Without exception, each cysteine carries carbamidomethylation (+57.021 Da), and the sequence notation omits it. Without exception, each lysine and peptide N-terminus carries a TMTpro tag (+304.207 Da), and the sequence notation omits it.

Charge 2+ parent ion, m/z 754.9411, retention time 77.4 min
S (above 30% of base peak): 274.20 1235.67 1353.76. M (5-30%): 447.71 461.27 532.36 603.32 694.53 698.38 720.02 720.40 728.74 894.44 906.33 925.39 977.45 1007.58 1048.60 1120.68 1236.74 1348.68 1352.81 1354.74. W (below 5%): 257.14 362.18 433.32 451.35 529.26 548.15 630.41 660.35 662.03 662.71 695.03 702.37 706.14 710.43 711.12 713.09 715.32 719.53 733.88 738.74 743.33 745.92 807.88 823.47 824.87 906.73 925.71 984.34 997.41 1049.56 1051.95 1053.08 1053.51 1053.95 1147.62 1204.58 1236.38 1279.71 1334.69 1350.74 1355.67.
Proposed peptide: GVAAGYALIDVR, 0.99
Elemental formula: C62[13C]7H114N16[15N]2O19
Error: -0.4 ppm
Explained intensity: 48%
Cleavages seen: 11 of 11
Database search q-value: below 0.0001
Protein: Translation elongation factor G-related protein (KY5_1312, A0A291Q3J0)
Species: Streptomyces formicae
Annotated peaks: 257.14 -> y2-17, 274.20 -> y2, 362.18 -> b1, 433.32 -> a2, 461.27 -> b2, 532.36 -> b3, 603.32 -> b4, 660.35 -> b5, 745.92 -> p-18^2, 823.47 -> b6, 894.44 -> b7, 977.45 -> y9, 1007.58 -> b8, 1048.60 -> y10, 1049.56 -> y10 13C, 1120.68 -> b9, 1147.62 -> y11, 1235.67 -> b10, 1334.69 -> b11

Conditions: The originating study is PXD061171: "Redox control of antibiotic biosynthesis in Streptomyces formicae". Sample: Streptomyces formicae. Experimental condition: material: whole-cell biomass; medium: SFM agar; time: 5 days growth. The proteins underwent trypsin digestion. Precursors were fragmented using CID; instrument: Orbitrap Eclipse. Fragment tolerance: 0.5 m/z.